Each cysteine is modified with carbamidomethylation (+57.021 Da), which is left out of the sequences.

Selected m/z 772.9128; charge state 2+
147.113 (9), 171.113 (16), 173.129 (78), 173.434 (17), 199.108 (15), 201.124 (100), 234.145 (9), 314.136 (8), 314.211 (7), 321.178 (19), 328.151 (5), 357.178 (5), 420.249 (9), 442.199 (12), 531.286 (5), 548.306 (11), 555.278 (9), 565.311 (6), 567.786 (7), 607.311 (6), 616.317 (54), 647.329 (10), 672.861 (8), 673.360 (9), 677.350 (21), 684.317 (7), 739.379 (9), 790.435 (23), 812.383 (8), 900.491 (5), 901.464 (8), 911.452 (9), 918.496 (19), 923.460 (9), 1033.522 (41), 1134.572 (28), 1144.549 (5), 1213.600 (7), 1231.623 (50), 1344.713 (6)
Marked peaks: y_1 147.113; int PT-CO 171.113; a_2 173.129; int PT 199.108; b_2 201.124; y_2 234.145; int PTN[Deamidated] 314.136; b_3 314.211; y_3 321.178; int N[Deamidated]QI 357.178; y_4 420.249; int PTN[Deamidated]Q 442.199; y_5-NH3 531.286; y_5 548.306; int PTN[Deamidated]QI 555.278; y_10++ 567.786; y_11-H2O++ 607.311; y_11++ 616.317; y_12++ 672.861; y_12++ M+1 673.360; y_6 677.350; y_7 790.435; y_8-H2O 900.491; y_8-NH3 901.464; y_8 918.496; y_9 1033.522; y_10 1134.572; y_11-H2O 1213.600; y_11 1231.623; y_12 1344.713
Likeliest peptide: TVLPTN[Deamidated]QIEQVSSK
Assignment confidence: firm, 99%
Modified residues: deamidation on N6 | Chemical formula: C66H113N17O25 | Error: +1.1 ppm | Explained intensity: 88% | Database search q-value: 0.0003 | Taxon: Fusobacterium nucleatum | Order not shown by the fragments: T1-V2

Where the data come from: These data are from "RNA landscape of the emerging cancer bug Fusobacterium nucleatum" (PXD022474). The sample was taken from Fusobacterium nucleatum subsp. nucleatum ATCC 23726. Experimental condition: strain: ATCC 23726. Proteolysis: trypsin. Spectra were recorded on Orbitrap Fusion using HCD fragmentation.